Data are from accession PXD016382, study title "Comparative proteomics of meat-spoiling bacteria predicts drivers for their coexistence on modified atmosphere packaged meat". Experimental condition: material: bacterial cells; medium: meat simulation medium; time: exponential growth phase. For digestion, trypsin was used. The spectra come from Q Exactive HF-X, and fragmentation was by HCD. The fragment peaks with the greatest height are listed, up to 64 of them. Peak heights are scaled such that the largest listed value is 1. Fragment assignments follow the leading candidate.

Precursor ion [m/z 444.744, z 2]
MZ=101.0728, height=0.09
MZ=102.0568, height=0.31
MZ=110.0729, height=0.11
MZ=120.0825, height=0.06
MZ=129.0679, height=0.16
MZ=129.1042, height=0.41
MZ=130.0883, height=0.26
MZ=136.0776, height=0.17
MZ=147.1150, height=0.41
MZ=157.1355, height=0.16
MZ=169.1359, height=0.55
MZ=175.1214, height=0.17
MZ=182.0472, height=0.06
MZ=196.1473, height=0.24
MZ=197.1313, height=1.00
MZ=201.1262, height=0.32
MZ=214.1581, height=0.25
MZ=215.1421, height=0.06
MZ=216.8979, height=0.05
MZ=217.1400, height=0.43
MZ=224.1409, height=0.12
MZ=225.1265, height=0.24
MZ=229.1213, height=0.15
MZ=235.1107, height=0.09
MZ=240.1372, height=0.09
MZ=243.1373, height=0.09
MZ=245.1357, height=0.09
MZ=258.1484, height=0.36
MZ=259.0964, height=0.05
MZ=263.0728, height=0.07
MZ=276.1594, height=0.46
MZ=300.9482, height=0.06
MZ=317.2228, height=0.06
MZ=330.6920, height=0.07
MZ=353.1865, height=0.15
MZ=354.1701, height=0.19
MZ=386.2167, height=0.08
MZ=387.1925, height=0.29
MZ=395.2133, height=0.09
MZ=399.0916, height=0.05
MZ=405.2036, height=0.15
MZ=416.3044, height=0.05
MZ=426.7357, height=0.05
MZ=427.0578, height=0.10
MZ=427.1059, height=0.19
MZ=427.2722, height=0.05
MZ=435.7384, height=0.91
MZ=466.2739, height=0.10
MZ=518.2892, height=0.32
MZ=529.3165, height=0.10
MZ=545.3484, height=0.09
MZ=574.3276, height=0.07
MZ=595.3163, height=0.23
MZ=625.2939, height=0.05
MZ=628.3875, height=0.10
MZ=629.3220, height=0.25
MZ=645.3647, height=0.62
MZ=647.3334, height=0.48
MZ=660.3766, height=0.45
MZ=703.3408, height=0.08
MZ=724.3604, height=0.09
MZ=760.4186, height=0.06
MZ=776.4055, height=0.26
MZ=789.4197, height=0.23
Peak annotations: 101.07 = a1, 102.06 = imm. E, 129.10 = y1-H2O, 130.09 = y1-NH3, 147.12 = y1, 214.16 = a2, 215.14 = int IE-CO, 224.14 = b2-H2O, 225.13 = b2-NH3, 243.14 = int IE, 258.15 = y2-H2O, 259.10 = int EE, 276.16 = y2, 353.19 = b3-H2O, 354.17 = b3-NH3, 387.19 = y3-H2O, 405.20 = y3, 435.74 = parent-H2O 2+, 466.27 = b4-H2O, 518.29 = y4, 595.32 = b5-H2O, 629.32 = y5-H2O, 647.33 = y5, 724.36 = b6-H2O, 760.42 = y6
Putative peptide: QIELEEK, uncertain; alternatively QLELEEK, uncertain
The I/L forms fit the peaks equally well.
Neutral mass: 887.473 Da